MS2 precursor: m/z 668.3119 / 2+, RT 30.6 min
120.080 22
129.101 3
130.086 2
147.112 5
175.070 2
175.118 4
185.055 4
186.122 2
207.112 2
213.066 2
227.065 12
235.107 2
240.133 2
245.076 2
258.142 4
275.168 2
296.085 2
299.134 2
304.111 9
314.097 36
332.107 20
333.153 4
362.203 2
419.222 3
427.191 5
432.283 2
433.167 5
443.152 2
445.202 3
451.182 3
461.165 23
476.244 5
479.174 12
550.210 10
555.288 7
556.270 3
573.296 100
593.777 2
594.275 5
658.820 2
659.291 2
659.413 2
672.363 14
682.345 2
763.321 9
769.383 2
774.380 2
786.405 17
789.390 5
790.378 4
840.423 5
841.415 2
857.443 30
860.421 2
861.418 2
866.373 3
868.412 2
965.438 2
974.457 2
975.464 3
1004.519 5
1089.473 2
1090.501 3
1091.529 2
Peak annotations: 573.296 [y6]; 314.097 [b3-H2O]; 857.443 [y9]; 461.165 [b4-H2O]; 120.080 [immonium F]; 332.107 [b3]; 786.405 [y8]; 672.363 [y7]; 227.065 [b2-H2O]; 479.174 [b4]; 550.210 [b5]; 304.111 [a3]; 763.321 [b7]; 555.288 [y6-H2O]; 1004.519 [y10]; 840.423 [y9-NH3]; 147.112 [y1]; 476.244 [y5]; 427.191 [PGGSQ internal]; 333.153 [FAN internal]; 258.142 [y2-NH3]; 129.101 [y1-H2O]; 556.270 [y6-NH3]; 451.182 [a4]; 419.222 [y4]; 245.076 [b2]; 299.134 [PGGS internal]; 130.086 [y1-NH3]; 769.383 [y8-NH3]; 207.112 [SF-CO internal]; 235.107 [SF internal]; 362.203 [y3]; 275.168 [y2]
Likeliest peptide: [+42.0106]-SDSFANVPGGSQK
Probability correct: 99%
Could also be: none in contention
Calculated monoisotopic mass: 1334.6103 Da | Mass error: -0.8 ppm | Stretches of unproven order: S1-D2

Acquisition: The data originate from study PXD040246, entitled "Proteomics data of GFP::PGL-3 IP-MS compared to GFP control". Material from Caenorhabditis elegans was analysed. The sample: material: embryos; treatment: heat stress (26 °C); extract: GFP-Trap immunoprecipitation. Digestion protease: trypsin. Instrument used: Orbitrap Exploris 480. Fragmentation used: HCD.